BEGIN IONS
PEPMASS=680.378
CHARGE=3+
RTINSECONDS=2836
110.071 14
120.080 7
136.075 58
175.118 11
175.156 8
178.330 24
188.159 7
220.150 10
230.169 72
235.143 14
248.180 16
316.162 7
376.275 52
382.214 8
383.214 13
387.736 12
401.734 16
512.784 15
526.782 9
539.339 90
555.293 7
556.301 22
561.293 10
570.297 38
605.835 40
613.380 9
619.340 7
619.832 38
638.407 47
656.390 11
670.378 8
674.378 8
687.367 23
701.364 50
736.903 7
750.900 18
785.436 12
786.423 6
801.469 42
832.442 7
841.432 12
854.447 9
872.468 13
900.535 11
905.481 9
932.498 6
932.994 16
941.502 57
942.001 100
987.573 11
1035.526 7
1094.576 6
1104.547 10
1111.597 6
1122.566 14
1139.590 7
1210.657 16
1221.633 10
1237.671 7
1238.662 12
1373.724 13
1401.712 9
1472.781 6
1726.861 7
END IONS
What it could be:
  (+229.16)-SRK(+72.02)ESYSVYVYK(+229.16) | likely, 75%
Precursor neutral mass: 2038.112 Da
Assigned peaks: 539.339 is y2 | 230.169 is intact tag | 136.075 is imm. Y | 376.275 is y1 | 701.364 is b9++ | 638.407 is y3 | 801.469 is y4 | 570.297 is b7++ | 619.832 is b8++ | 750.900 is b10++ | 1210.657 is a8 | 401.734 is b4++ | 1122.566 is b7-NH3 | 1373.724 is a9 | 872.468 is b5-NH3 | 785.436 is b4-NH3 | 1238.662 is b8 | 987.573 is y6 | 900.535 is y5 | 656.390 is b3-NH3 | 561.293 is b7-H2O++ | 1221.633 is b8-NH3 | 1401.712 is b9 | 526.782 is b6++ | 674.378 is p-H2O+++ | 1035.526 is b6-NH3 | 1237.671 is y8 | 619.340 is y8++ | 1139.590 is b7 | 1111.597 is a7

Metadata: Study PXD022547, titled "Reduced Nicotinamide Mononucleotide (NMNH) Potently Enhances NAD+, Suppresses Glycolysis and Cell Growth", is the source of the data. Species sampled: Homo sapiens. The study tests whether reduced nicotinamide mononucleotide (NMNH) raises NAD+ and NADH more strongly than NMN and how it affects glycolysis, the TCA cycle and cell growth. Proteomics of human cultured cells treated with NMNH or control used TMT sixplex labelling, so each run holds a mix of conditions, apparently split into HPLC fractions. Experimental condition: material: cultured cells. enzyme=trypsin. Instrument and fragmentation method: Orbitrap Fusion Lumos, HCD.